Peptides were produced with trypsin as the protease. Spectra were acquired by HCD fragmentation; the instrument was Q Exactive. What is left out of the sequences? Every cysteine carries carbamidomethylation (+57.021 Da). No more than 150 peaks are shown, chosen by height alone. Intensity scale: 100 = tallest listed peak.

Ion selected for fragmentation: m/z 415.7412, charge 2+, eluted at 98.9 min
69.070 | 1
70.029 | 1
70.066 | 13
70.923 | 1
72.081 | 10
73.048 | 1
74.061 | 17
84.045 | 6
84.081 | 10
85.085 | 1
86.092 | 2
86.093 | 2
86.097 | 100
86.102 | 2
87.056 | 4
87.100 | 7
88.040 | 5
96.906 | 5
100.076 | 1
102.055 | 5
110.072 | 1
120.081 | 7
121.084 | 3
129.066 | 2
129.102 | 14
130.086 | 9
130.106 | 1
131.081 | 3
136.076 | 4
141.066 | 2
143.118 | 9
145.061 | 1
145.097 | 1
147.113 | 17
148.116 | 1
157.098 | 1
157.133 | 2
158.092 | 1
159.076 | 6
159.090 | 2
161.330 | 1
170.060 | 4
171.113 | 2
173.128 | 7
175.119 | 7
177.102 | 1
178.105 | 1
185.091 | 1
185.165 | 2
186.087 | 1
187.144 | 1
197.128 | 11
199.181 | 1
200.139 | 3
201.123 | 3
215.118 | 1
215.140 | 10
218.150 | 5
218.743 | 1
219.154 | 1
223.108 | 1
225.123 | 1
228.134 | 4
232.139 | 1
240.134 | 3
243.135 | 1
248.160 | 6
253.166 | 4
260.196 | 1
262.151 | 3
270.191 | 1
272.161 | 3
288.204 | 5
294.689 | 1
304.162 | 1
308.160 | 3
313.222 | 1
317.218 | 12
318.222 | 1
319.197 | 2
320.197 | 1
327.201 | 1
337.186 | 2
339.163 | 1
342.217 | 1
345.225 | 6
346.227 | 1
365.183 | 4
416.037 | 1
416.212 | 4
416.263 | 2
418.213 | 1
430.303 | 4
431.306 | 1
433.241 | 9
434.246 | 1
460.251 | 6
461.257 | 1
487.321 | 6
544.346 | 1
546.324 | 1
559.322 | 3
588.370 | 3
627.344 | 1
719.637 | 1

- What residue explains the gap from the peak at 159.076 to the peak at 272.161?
  That is a gap of 113.085, so it matches leucine or isoleucine (L/I) (residue mass 113.084).

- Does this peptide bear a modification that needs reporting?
  None to report.

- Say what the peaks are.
  y1	175.119
y2	232.139
y3	345.225
y4	460.251
y5	559.322
b2	159.076
b3	272.161
y1-17	158.092
b2-18	141.066
a1	74.061
a2	131.081
immonium V	72.081
immonium L/I	86.097
immonium D	88.040
immonium L/I isotope	87.100
y3 isotope	346.227
y4 isotope	461.257

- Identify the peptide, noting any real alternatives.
  TGLVDLGR (0.98)